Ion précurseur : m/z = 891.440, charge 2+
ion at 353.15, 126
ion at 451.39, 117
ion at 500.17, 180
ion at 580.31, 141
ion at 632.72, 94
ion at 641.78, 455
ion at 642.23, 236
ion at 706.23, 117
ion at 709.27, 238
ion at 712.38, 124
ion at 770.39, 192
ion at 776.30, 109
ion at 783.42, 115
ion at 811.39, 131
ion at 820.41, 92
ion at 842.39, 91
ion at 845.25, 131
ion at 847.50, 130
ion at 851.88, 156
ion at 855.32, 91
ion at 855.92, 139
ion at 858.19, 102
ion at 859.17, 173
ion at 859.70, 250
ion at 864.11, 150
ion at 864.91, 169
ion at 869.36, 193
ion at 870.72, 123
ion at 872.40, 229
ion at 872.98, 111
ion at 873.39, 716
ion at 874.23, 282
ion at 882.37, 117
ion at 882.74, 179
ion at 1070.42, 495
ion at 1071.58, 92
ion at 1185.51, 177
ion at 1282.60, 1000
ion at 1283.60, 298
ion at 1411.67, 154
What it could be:
- EIQEPDPTYEEK[TMTpro] (high)
Backbone bonds with an ion: 9 of 11; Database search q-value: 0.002; Source protein: SWI/SNF-related matrix-associated actin-dependent regulator of chromatin subfamily A member 5 (SMARCA5, O60264); Location: 72-83; Protein's organism: Homo sapiens
Ions assigned: 451.39 [y1]; 580.31 [y2]; 709.27 [y3]; 872.40 [y4]; 1070.42 [y6]; 1185.51 [y7]; 1282.60 [y8]; 641.78 [y8^2+]; 1411.67 [y9]; 706.23 [y9^2+]; 770.39 [y10^2+]; 500.17 [b4]; 712.38 [b6]; 855.32 [y4-NH3]; 353.15 [b3-H2O]; 1071.58 [y6 iso1]; 1283.60 [y8 iso1]

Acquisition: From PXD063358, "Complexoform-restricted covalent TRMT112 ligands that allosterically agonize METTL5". Origin (species): Homo sapiens. Protease used: trypsin. For these spectra the fragmentation method was CID. MS2 resolution: low (0.5 m/z tolerance).